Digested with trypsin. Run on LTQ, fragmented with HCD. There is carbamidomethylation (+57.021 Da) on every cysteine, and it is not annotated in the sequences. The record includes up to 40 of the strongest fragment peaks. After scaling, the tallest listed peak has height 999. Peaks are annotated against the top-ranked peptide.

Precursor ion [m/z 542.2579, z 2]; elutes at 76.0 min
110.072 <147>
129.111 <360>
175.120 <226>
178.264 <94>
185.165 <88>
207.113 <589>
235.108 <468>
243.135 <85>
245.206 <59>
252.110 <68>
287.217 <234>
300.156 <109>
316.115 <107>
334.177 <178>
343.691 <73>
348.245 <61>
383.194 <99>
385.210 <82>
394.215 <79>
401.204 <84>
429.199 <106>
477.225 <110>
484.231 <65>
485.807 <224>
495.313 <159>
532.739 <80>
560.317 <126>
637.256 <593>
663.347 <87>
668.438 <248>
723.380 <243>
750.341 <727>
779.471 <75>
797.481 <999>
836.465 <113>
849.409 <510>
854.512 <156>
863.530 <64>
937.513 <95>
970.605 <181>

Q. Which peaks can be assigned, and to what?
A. 750.34 y6 | 637.26 y5 | 207.11 a2 | 849.41 y7 | 235.11 b2 | 175.12 y1 | 334.18 b3 | 477.23 y4

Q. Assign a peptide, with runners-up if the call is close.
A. SFVICCAAR
Est. probability: 99%